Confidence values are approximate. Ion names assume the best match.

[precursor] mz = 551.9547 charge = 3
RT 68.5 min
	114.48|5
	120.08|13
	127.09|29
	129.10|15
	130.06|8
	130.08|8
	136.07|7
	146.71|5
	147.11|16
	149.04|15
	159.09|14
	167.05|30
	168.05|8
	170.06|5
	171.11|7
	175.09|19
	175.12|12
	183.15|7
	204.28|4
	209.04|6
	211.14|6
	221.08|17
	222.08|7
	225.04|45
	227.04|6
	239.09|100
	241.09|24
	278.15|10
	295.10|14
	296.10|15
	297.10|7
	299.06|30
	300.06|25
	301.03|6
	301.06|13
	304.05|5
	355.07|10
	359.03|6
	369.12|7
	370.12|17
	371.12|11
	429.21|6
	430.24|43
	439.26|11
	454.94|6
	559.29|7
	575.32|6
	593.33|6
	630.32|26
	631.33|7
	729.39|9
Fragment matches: y1 +R 175.12, y4 +PSA 430.24, y5 +E 559.29, y6 +A 630.32, y7 +V 729.39, immonium W 159.09
Putative peptide: WQPILDTAVAEPSAR
Confidence: 90%
Mods: none
Chemical formula: C74H116N20O23
Precursor mass error: -6.0 ppm
Cleavages seen: 5 of 14
Protein: Glycogen operon protein GlgX-like protein (glgX, A0A0K2GH55)
Residues whose order the peaks leave open: W1-A8, P12-A14

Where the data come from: The biological source of the sample is Nitrospira moscoviensis. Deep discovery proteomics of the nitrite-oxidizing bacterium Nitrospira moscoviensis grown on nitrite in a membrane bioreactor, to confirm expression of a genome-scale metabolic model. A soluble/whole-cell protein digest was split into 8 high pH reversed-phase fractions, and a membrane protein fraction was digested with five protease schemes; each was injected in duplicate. Soluble proteins: bead/sonication lysis, TCA precipitation, urea, DTT/IAM, trypsin, high pH RP fractionation (8 fractions). Membranes: French press, ultracentrifugation, DDM solubilisation, LysC/trypsin/chymotrypsin digests, Oasis HLB. Nano-LC DDA on Q Exactive Plus, duplicate injections. Experimental condition: run type: fraction series; strain: M-1; genome: NZ_CP011801.1; material: cells; medium: NOB mineral salts medium with nitrite; setting: membrane bioreactor, steady state; extract: soluble protein fraction, high pH reversed-phase fractionated; fraction: high pH fraction 5. enzyme=trypsin.